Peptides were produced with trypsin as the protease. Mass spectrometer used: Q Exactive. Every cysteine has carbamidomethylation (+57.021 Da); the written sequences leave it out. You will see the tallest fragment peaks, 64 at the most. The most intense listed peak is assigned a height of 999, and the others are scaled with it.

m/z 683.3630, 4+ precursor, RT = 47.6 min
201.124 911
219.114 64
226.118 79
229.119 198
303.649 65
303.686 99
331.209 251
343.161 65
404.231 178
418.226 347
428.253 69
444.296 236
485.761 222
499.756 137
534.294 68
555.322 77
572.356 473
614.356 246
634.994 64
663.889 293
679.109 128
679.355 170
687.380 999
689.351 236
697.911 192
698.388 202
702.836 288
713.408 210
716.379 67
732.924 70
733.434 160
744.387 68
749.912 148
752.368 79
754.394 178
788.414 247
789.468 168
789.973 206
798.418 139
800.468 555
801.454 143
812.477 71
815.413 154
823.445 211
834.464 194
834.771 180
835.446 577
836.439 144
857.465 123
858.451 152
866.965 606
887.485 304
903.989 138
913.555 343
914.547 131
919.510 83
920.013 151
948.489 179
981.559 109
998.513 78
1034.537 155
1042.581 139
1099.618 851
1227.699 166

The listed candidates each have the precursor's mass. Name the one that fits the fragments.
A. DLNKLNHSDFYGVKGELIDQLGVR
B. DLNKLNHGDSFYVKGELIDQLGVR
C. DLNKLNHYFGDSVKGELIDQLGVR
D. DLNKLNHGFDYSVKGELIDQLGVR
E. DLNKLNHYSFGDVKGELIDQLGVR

E, that is, DLNKLNHYSFGDVKGELIDQLGVR. Totals of matched b and y ions: 21 for A, 21 for B, 24 for C, 21 for D and 26 for E.

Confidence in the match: very strong, 99%
Peak identities: {"201.12": "a2", "229.12": "b2", "331.21": "y3", "343.16": "b3", "418.23": "b7^2+", "428.25": "int(KGEL)", "444.30": "y4", "499.76": "b8^2+", "555.32": "y5-NH3", "572.36": "y5", "614.36": "y11^2+", "663.89": "y12^2+", "679.11": "precursor-NH3^4+", "679.36": "precursor-NH3^4+ 13C", "687.38": "y6", "698.39": "b6", "702.84": "b12^2+", "716.38": "y19^3+", "749.91": "y14^2+", "752.37": "b13^2+", "800.47": "y7", "823.45": "y15^2+", "834.77": "y22^3+", "835.45": "b7", "858.45": "y16-NH3^2+", "866.97": "y16^2+", "913.56": "y8", "948.49": "y17^2+", "998.51": "b8", "1042.58": "y9", "1099.62": "y10", "1227.70": "y11"}